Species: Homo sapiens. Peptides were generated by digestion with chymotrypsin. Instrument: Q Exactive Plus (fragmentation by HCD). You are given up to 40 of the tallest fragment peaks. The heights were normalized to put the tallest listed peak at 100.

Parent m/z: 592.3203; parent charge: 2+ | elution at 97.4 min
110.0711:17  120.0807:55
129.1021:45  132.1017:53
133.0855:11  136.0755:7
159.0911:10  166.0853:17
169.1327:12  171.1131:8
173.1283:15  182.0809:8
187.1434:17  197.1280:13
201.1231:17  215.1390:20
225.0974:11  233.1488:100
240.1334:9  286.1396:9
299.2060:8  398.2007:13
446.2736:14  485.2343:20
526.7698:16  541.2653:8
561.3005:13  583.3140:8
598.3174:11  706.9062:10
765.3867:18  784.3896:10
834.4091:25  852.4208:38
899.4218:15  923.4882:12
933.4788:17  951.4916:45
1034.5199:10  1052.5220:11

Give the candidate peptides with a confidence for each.
KGIFN[Deamidated]GFSVTL (prob. 0.99)

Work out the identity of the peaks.
ion	m/z
y(1) +L	132.1017
y(2) +T	233.1488
b(3) +KGI	299.2060
b(4) +F	446.2736
b(5) +N[Deamidated]	561.3005
b(7) +GF	765.3867
b(8) +S	852.4208
b(9) +V	951.4916
b(10) +T	1052.5220
b(10)^2	526.7698
y(2)-H2O	215.1390
b(8)-H2O	834.4091
b(9)-H2O	933.4788
b(10)-H2O	1034.5199
a(9)	923.4882
prec-H2O^2	583.3140
int(GI)	171.1131
int(VT-CO)	173.1283
int(VT)	201.1231
imm. F	120.0807